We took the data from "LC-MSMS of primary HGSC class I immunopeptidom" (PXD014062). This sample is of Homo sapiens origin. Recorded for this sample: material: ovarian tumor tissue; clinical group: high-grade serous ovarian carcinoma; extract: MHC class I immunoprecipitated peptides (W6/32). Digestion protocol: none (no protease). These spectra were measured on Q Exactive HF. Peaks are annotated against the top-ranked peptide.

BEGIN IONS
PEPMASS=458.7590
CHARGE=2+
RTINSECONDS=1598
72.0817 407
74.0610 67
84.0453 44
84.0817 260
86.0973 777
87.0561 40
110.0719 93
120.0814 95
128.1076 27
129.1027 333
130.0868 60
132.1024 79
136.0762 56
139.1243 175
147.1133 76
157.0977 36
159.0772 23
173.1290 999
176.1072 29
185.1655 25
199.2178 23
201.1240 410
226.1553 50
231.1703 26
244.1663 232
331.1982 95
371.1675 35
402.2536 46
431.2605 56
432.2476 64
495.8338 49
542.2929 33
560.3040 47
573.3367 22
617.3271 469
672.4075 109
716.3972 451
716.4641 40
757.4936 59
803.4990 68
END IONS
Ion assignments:
147.1133,y1 +K
244.1663,y2 +P
331.1982,y3 +S
432.2476,y4 +T
560.3040,y5 +Q
617.3271,y6 +G
716.3972,y7 +V
201.1240,b2 +SL
129.1027,y1-H2O
130.0868,y1-NH3
226.1553,y2-H2O
542.2929,y5-H2O
173.1290,a2
157.0977,int(VG)
72.0817,imm. V
74.0610,imm. T
84.0453,imm. Q-NH3
84.0817,imm. K-NH3
86.0973,imm. L/I
Suggested sequence: SLVGQTSPK - 99%
PTMs: none | Molecular formula: C39H69N11O14 | Calculated monoisotopic mass: 915.5025 Da | Mass error: +1.0 ppm | Share of listed intensity explained: 81% | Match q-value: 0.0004 | From protein: Nucleolar protein 58 (NOP58, Q9Y2X3) | Organism: Homo sapiens | Observed mass: 915.503 Da